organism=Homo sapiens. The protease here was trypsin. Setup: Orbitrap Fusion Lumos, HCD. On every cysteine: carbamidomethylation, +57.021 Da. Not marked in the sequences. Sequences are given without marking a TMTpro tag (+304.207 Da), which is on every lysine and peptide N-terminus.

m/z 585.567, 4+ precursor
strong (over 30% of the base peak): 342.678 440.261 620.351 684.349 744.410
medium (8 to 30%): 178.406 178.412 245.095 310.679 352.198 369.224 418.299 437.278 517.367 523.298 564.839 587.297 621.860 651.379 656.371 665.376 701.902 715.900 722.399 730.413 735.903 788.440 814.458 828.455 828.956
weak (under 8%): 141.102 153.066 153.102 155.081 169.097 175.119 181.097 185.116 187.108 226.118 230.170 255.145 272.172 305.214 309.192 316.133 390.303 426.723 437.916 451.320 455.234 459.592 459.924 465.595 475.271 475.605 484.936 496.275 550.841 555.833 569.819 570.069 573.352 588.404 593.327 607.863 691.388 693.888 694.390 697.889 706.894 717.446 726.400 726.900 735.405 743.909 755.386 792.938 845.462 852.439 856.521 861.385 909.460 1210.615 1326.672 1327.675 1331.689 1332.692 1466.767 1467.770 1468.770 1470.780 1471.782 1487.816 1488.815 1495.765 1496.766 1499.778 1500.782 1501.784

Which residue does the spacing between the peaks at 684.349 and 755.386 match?
The separation is 71.037, consistent with alanine (A) at residue mass 71.037.

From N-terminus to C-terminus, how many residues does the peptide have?
It has 20 residues.

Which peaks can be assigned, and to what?
175.12 is y1 +R | 272.17 is y2 +P | 369.22 is y3 +P | 185.12 is y3²⁺ | 440.26 is y4 +A | 587.30 is y5 +M(ox) | 684.35 is y6 +P | 342.68 is y6²⁺ | 755.39 is y7 +A | 852.44 is y8 +P | 426.72 is y8²⁺ | 909.46 is y9 +G | 455.23 is y9²⁺ | 418.30 is b1 +I | 517.37 is b2 +V | 588.40 is b3 +A | 717.45 is b4 +E | 437.28 is b5²⁺ +R | 564.84 is b8²⁺ +PGT | 621.86 is b9²⁺ +N | 665.38 is b10²⁺ +S | 715.90 is b11²⁺ +T | 1487.82 is b12 +G | 744.41 is b12²⁺ | 792.94 is b13²⁺ +P | 828.46 is b14²⁺ +A | 255.15 is y2-NH3 | 352.20 is y3-NH3 | 523.30 is y5-CH4SO | 620.35 is y6-CH4SO | 310.68 is y6-CH4SO²⁺ | 691.39 is y7-CH4SO | 788.44 is y8-CH4SO | 845.46 is y9-CH4SO | 856.52 is b5-NH3 | 555.83 is b8-H2O²⁺ | 656.37 is b10-H2O²⁺ | 706.89 is b11-H2O²⁺ | 1470.78 is b12-NH3 | 735.41 is b12-H2O²⁺ | 735.90 is b12-NH3²⁺ | 390.30 is a1 | 141.10 is int PA-CO | 155.08 is int PG | 169.10 is int PA | 226.12 is int GPA | 245.10 is int PM(ox) | 316.13 is int APM(ox) | 305.21 is cleaved tag | 828.96 is b14²⁺ isotope | 1471.78 is b12-NH3 isotope | 1488.82 is b12 isotope

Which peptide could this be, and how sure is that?
1) IVAERPGTNSTGPAPM(ox)APPR: almost certain, 99%

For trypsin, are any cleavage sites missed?
It has none.

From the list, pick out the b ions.
b1, b2, b3, b4, b5, b8, b9, b10, b11, b12, b13 and b14.

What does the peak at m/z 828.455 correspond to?
The identity of the m/z 828.455 peak is b14²⁺: the first 14 residues (IVAERPGTNSTGPA), charge 2+.